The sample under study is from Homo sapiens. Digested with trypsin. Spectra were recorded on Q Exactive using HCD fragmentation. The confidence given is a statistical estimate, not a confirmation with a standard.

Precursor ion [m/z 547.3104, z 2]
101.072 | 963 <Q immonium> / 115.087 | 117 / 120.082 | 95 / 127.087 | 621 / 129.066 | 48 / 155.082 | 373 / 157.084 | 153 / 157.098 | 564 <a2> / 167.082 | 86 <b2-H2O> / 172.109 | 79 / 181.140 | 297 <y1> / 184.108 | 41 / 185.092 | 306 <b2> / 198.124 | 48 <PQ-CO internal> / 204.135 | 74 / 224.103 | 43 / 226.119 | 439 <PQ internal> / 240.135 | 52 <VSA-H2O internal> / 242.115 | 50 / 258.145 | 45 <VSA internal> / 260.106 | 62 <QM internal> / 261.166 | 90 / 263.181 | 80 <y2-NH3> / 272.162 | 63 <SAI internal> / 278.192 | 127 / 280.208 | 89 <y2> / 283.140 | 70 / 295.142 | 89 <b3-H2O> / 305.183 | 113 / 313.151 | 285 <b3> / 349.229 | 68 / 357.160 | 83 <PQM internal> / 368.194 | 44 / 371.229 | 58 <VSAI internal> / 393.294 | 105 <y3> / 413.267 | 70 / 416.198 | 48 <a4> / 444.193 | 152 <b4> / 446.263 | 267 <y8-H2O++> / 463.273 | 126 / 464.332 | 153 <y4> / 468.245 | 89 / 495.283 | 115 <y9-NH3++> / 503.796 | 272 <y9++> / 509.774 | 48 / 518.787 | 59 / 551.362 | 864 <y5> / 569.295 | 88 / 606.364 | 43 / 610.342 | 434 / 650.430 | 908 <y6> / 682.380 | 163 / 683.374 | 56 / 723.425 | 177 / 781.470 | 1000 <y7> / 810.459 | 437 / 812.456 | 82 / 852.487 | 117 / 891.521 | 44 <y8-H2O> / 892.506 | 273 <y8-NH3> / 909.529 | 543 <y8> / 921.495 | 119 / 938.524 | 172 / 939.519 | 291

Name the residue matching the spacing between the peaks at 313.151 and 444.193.
The interval measures 131.042 and matches methionine (M), residue mass 131.040.

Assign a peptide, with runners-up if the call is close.
SPQMVSAIVR[+6.0201] (0.99)

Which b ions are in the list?
b2, b3 and b4.